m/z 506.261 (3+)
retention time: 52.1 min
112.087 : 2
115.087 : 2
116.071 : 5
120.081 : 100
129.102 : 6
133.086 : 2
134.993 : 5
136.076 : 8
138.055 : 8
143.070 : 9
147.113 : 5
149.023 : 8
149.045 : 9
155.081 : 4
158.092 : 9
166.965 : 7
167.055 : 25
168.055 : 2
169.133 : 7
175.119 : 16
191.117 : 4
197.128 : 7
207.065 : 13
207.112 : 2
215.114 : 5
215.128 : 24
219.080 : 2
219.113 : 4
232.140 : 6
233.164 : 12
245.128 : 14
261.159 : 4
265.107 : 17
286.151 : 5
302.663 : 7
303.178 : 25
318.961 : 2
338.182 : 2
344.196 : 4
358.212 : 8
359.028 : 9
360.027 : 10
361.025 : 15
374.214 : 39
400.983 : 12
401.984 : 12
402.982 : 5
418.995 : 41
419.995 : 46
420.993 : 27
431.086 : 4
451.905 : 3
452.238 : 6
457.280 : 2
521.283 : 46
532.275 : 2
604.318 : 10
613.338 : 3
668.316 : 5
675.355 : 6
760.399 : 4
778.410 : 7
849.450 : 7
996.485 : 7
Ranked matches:
* VPFISSFAM(ox)FAAGR (confidence 95%)
Mods: oxidation on M9; Monoisotopic mass: 1515.7544 Da; Bond coverage: 10 of 13; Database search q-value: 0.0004; Protein's organism: Roseburia intestinalis; Observed mass: 1515.761 Da
Identified fragments:
112.087 : 2 immonium R-NH3
115.087 : 2 unassigned
116.071 : 5 unassigned
120.081 : 100 immonium F
129.102 : 6 unassigned
133.086 : 2 unassigned
134.993 : 5 unassigned
136.076 : 8 unassigned
138.055 : 8 unassigned
143.070 : 9 unassigned
147.113 : 5 unassigned
149.023 : 8 unassigned
149.045 : 9 unassigned
155.081 : 4 unassigned
158.092 : 9 y_1-NH3
166.965 : 7 unassigned
167.055 : 25 unassigned
168.055 : 2 unassigned
169.133 : 7 a_2
175.119 : 16 y_1
191.117 : 4 internal FA-CO
197.128 : 7 b_2
207.065 : 13 unassigned
207.112 : 2 unassigned
215.114 : 5 y_2-NH3
215.128 : 24 unassigned
219.080 : 2 internal AM(ox)
219.113 : 4 internal FA
232.140 : 6 y_2
233.164 : 12 internal FI-CO
245.128 : 14 internal PF
261.159 : 4 internal FI
265.107 : 17 unassigned
286.151 : 5 y_3-NH3
302.663 : 7 unassigned
303.178 : 25 y_3
318.961 : 2 unassigned
338.182 : 2 unassigned
344.196 : 4 b_3
358.212 : 8 internal PFI
359.028 : 9 unassigned
360.027 : 10 unassigned
361.025 : 15 unassigned
374.214 : 39 y_4
400.983 : 12 unassigned
401.984 : 12 unassigned
402.982 : 5 unassigned
418.995 : 41 unassigned
419.995 : 46 unassigned
420.993 : 27 unassigned
431.086 : 4 unassigned
451.905 : 3 unassigned
452.238 : 6 unassigned
457.280 : 2 b_4
521.283 : 46 y_5
532.275 : 2 internal PFISS
604.318 : 10 y_6-CH4SO
613.338 : 3 b_6-H2O
668.316 : 5 y_6
675.355 : 6 y_7-CH4SO
760.399 : 4 b_7-H2O
778.410 : 7 b_7
849.450 : 7 b_8
996.485 : 7 b_9

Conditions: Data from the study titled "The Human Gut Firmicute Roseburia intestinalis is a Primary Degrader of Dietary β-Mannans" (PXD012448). The biological material was derived from Roseburia intestinalis L1-82. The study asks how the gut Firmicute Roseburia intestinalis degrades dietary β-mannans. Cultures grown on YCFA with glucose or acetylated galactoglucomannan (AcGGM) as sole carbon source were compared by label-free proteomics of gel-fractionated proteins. The sample: strain: L1-82; genome: PRJNA30005; medium: YCFA with 0.5% acetylated galactoglucomannan; time: mid-exponential phase. The proteins had been digested by trypsin. The mass spectrometer used was Q Exactive, with HCD as the fragmentation method.